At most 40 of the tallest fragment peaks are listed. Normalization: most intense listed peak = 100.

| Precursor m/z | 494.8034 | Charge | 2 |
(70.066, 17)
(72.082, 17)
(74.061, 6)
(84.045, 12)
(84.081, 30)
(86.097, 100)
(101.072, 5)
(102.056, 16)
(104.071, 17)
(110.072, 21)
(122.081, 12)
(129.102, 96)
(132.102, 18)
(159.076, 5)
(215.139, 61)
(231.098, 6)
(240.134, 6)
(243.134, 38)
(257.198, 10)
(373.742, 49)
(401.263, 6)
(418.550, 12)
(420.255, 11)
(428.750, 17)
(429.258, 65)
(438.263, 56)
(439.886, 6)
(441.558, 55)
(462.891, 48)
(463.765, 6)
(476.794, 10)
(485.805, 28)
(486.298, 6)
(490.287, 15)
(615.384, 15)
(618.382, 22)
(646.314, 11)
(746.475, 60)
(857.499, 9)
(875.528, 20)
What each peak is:
y1	132.102
y4	490.287
y5	618.382
y6	746.475
y6++	373.742
y7	875.528
y7++	438.263
b2	243.134
b7++	429.258
b7-H2O++	420.255
a2	215.139
prec-H2O++	485.805
internal-TE	231.098
internal-KK	257.198
immonium T	74.061
immonium E-H2O	84.045
immonium K-NH3	84.081
immonium L/I	86.097
immonium E	102.056
Peptide call: LEKKKTEL (80%); alternatively LEKKKETI (15%)
The evidence is split between these peptides.
Precursor neutral mass: 987.592 Da

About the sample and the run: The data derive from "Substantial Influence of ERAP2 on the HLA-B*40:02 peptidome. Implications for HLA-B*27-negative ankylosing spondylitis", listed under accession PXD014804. Sample organism: Homo sapiens. HLA class I peptides immunopurified from 1x10^9 cells with W6/32 antibody, eluted with 1% TFA, 5 kDa filtered; Reprosil C18-Aqua capillary column, 180 min 7-40% acetonitrile gradient, Q Exactive Plus data-dependent MS/MS. Protease: none. Which fragmentation method? HCD.